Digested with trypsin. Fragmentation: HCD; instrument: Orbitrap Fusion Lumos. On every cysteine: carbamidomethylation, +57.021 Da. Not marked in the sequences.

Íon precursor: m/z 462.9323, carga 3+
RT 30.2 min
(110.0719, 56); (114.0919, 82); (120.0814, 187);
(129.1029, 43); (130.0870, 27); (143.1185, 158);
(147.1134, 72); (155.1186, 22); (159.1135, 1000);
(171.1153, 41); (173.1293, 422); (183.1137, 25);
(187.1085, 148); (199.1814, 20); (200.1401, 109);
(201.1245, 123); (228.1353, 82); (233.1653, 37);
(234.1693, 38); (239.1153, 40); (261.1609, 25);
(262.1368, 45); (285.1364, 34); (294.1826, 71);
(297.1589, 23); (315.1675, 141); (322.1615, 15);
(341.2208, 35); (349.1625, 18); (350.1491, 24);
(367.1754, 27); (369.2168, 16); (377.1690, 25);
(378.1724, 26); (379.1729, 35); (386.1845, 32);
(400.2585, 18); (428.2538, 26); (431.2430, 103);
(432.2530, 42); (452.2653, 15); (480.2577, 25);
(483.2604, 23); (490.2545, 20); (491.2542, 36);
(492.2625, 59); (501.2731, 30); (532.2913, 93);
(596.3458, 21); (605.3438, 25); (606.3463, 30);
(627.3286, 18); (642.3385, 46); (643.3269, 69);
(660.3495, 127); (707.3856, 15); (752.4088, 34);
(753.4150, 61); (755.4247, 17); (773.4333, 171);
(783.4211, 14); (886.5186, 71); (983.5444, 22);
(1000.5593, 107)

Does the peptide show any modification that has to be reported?
No modification to report.

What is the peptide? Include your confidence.
SVSLNLLQTHFK (prob. 0.99)

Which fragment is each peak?
147.11  y1 +K
294.18  y2 +F
431.24  y3 +H
532.29  y4 +T
660.35  y5 +Q
773.43  y6 +L
886.52  y7 +L
1000.56  y8 +N
187.11  b2 +SV
501.27  b5 +SLN
129.10  y1-H2O
130.09  y1-NH3
642.34  y5-H2O
643.33  y5-NH3
322.16  y5-NH3++
755.42  y6-H2O
983.54  y8-NH3
369.22  b4-H2O
483.26  b5-H2O
596.35  b6-H2O
159.11  a2
173.13  internal SL-CO
183.11  internal SL-H2O
200.14  internal LN-CO
201.12  internal SL
228.14  internal LN
239.12  internal TH
285.14  internal HF
297.16  internal SLN-H2O
315.17  internal SLN
341.22  internal LNL
349.16  internal QTH-H2O
367.18  internal QTH
386.18  internal THF
428.25  internal SLNL
480.26  internal LQTH
110.07  imm(H)
120.08  imm(F)

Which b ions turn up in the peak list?
b2 and b5.